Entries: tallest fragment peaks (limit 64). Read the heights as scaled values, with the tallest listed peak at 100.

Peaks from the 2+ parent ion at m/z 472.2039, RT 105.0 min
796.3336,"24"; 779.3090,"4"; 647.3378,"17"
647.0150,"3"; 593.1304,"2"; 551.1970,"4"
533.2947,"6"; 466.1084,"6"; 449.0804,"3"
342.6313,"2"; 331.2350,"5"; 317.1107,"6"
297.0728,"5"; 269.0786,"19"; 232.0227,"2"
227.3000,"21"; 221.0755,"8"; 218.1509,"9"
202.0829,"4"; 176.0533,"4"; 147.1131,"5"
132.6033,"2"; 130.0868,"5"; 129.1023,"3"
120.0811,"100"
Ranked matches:
* FC(+45.99)NSDIAK | 99%
Molecular formula: C39H62N10O13S2
Monoisotopic mass: 942.3939 Da
Precursor error: -0.7 ppm
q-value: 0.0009
Observed mass: 942.393 Da
Cleavage: one end was not made by the enzyme
Stretches of unproven order: S4-D5
Annotation:
796.3336,"24" = y7; 779.3090,"4" = y7-17; 647.3378,"17" = y6
647.0150,"3" = none; 593.1304,"2" = none; 551.1970,"4" = none
533.2947,"6" = y5; 466.1084,"6" = internal-C(+45.99)NSD; 449.0804,"3" = none
342.6313,"2" = none; 331.2350,"5" = y3; 317.1107,"6" = internal-NSD
297.0728,"5" = b2; 269.0786,"19" = a2; 232.0227,"2" = none
227.3000,"21" = none; 221.0755,"8" = none; 218.1509,"9" = y2
202.0829,"4" = internal-NS; 176.0533,"4" = none; 147.1131,"5" = y1
132.6033,"2" = none; 130.0868,"5" = y1-17; 129.1023,"3" = y1-18
120.0811,"100" = immonium F

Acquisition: Material from Arabidopsis thaliana was analysed. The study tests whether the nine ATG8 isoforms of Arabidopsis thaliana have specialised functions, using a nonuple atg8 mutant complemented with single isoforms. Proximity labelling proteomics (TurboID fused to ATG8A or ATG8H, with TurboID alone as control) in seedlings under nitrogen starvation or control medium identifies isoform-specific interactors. The proteins were cleaved with trypsin. The fragmentation method was HCD, and the measurements were made on Orbitrap Exploris 480.